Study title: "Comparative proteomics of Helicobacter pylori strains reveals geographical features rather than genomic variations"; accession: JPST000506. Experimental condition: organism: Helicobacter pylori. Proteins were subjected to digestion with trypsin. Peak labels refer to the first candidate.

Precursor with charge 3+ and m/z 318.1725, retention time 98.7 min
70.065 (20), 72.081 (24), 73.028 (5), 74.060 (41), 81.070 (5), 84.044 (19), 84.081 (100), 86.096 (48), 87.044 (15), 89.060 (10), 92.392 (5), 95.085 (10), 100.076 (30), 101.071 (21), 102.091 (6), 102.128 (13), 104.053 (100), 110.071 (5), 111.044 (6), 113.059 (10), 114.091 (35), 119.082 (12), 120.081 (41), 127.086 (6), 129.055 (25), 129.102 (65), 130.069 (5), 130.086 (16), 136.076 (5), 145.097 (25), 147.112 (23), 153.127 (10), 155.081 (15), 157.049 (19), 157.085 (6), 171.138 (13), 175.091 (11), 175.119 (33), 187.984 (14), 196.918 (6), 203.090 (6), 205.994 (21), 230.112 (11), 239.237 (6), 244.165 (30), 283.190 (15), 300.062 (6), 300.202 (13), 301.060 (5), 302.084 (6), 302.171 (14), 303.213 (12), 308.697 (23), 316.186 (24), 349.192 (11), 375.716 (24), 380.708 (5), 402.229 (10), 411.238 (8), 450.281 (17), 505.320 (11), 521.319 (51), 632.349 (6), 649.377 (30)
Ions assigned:
74.060 immonium T
84.044 immonium Q-NH3
84.081 immonium K-NH3
101.071 immonium Q
104.053 immonium M
120.081 immonium F
175.091 a2
175.119 y1
303.213 y2
375.716 y6^2
402.229 y7-H2O^2
411.238 y7^2
450.281 y3
521.319 y4
632.349 y5-NH3
649.377 y5
Ranking:
1. MATQAFKR, probability 0.99
Elemental formula: C41H69N13O11S
Calculated monoisotopic mass: 951.4960 Da
Precursor mass error: -0.4 ppm
Bonds covered: 7 of 7
Protein's organism: Helicobacter pylori
Observed mass: 951.496 Da